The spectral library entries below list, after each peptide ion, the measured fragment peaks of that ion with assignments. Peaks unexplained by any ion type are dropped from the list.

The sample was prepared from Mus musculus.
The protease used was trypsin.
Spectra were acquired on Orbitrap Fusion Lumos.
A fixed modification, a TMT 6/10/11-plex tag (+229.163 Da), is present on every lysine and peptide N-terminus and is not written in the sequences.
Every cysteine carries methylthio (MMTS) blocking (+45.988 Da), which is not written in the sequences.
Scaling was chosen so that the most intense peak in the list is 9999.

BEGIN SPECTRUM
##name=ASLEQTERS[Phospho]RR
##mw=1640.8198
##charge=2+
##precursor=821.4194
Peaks
[112.087,205] (R-NH3 immonium); [157.108,212] (y1-H2O); [175.119,2829] (y1); [230.170,512] (cleaved tag); [273.212,189] (a1); [301.207,413] (b1); [331.220,289] (y2); [388.239,428] (b2); [400.241,663] (y3-H3PO4); [501.323,300] (b3)
[556.342,340] (y4-H3PO4); [572.811,324] (b8++); [630.366,930] (b4); [758.424,438] (b5); [772.428,9999] (p-H3PO4++); [812.904,540] (p-NH3++); [859.471,391] (b6); [988.513,900] (b7); [1127.589,206] (b8-NH3); [1144.615,1187] (b8)
[1213.635,437] (b9-H3PO4); [1369.735,820] (b10-H3PO4)
END SPECTRUM
Est. probability: 99%

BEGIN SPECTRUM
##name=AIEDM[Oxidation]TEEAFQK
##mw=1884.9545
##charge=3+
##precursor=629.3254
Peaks
[102.055,1311] (E immonium); [120.081,3357] (F immonium); [213.087,1010] (internal TE-H2O); [230.170,4724] (cleaved tag); [231.097,1413] (internal TE); [241.082,1191] (internal EE-H2O); [244.157,691] (y2-NH3++); [259.092,1601] (internal EE); [276.134,623] (internal FQ); [301.207,1144] (b1)
[360.140,603] (internal TEE); [376.276,9999] (y1); [386.296,776] (a2); [414.291,2683] (b2); [486.324,685] (y2-H2O); [487.308,2890] (y2-NH3); [504.334,8871] (y2); [543.334,2973] (b3); [640.351,578] (b4-H2O); [651.403,8564] (y3)
[658.361,8041] (b4); [705.413,1283] (y4-NH3); [722.440,4743] (y4); [741.398,1626] (b5-CH4SO); [805.396,4677] (b5); [833.472,662] (y5-H2O); [842.445,798] (b6-CH4SO); [851.482,2898] (y5); [888.433,1240] (b6-H2O); [906.443,2131] (b6)
[971.487,840] (b7-CH4SO); [980.523,668] (y6); [1035.486,1506] (b7); [1100.531,957] (b8-CH4SO); [1164.528,1232] (b8); [1235.564,703] (b9)
END SPECTRUM
Est. probability: 99%